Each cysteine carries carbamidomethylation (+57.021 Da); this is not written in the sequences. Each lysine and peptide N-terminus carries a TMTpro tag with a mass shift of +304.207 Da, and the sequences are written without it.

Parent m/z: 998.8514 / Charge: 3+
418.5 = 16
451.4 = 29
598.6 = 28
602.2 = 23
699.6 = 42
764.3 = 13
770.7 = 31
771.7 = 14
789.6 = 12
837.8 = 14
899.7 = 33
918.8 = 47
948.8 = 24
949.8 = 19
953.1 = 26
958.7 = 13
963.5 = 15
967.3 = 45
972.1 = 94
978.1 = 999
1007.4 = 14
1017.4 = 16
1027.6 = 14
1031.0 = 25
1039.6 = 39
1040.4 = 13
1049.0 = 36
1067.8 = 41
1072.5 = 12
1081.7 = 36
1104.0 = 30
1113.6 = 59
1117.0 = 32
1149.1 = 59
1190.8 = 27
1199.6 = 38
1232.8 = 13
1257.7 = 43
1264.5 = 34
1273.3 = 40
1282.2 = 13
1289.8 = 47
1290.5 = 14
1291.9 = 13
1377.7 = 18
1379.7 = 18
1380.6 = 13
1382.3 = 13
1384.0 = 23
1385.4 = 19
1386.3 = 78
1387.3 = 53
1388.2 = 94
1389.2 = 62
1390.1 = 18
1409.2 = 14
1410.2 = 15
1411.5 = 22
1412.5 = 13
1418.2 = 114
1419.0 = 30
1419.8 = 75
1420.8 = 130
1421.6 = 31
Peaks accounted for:
y1 +K 451.4
y2 +F 598.6
y3 +T 699.6
y4 +A 770.7
y5 +E 899.7
y7 +YQ 1190.8
b5 918.8
b7^2+ +QR 602.2
y4 13C 771.7
Proposed peptides:
* INQEEQRPVQM[Oxidation]MYQEATFK: 55%
* INQEEQRPVQMM[Oxidation]YQEATFK: 30%
Positional isomers that this scan does not fully resolve.
Protein: Serpin B9 (SERPINB9, P50453); Taxon: Homo sapiens

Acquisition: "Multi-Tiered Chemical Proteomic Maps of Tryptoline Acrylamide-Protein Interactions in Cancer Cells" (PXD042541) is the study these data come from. The material is from Homo sapiens. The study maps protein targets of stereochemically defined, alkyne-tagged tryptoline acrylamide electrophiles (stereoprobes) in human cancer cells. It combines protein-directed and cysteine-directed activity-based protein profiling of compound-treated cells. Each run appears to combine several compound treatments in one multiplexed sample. The sample: strain: Ramos; material: cells. Cleavage enzyme: trypsin. Fragmentation | CID. Fragment masses are of low resolution, good to about 0.5 m/z.